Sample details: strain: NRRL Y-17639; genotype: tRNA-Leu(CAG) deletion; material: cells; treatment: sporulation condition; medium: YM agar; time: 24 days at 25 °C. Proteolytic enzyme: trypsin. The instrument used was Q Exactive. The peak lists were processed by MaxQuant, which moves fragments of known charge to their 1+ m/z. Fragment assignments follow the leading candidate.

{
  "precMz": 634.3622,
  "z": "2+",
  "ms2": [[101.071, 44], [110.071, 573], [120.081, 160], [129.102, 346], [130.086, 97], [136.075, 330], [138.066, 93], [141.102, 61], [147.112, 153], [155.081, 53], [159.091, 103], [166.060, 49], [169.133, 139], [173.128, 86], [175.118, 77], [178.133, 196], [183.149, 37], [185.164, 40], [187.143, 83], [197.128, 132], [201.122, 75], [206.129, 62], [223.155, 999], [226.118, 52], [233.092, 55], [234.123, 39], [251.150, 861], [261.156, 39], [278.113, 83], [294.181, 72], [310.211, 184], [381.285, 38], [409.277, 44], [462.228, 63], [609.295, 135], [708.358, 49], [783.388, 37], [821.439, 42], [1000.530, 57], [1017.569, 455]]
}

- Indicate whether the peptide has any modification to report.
  Modifications to report: none.

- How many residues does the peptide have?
  It contains 11 residues.

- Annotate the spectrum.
  223.155 → a2
251.150 → b2
110.071 → immonium H
1017.569 → y9
129.102 → y1-H2O
310.211 → int. LPV
120.081 → immonium F
147.112 → y1
169.133 → int. PV-CO
609.295 → y5
197.128 → int. PV
130.086 → y1-NH3
462.228 → y4
1000.530 → y9-NH3
708.358 → y6
409.277 → int. PVLV
821.439 → y7
261.156 → y2

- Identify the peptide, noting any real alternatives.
  HLPVLVFNSNK 99%

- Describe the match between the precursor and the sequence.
  A theoretical m/z of 634.3615 puts the error at +1.1 ppm.